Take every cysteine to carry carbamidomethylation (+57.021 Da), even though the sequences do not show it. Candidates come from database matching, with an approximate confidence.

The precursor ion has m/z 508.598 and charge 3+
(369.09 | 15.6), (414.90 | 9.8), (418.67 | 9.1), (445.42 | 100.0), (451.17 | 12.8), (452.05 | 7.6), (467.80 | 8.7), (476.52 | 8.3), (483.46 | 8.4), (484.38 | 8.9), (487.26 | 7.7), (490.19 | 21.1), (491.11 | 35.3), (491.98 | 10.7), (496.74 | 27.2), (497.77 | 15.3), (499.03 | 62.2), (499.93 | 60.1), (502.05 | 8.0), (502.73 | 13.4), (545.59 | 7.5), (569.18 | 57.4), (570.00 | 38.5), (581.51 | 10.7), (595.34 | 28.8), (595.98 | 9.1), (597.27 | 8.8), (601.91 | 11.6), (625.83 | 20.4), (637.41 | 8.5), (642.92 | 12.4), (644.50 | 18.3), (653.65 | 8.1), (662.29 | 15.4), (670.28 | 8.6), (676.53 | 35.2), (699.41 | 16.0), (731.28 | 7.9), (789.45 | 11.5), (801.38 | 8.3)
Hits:
- GDTLLQEAVVEGHR: 0.99
Elemental formula: C64H106N20O23 | Matched intensity: 16% | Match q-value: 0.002 | Protein match: Actin-interacting protein 1-2 (KP509_03G102300, A0A8T2V6Q8) | Position in protein: 480-493 | Residues whose order the peaks leave open: G1-D2, L5-E11, G12-R14
Ions assigned:
569.18  y10(2+)
676.53  y12(2+)
625.83  y11(2+)
369.09  y3

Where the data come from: Sample species: Ceratopteris richardii. The sample: run type: fraction series; material: frond extract; extract: native extract, size exclusion chromatography. Cleaved with trypsin. Mass spectrometer: Orbitrap Fusion. Fragment tolerance: 0.5 m/z.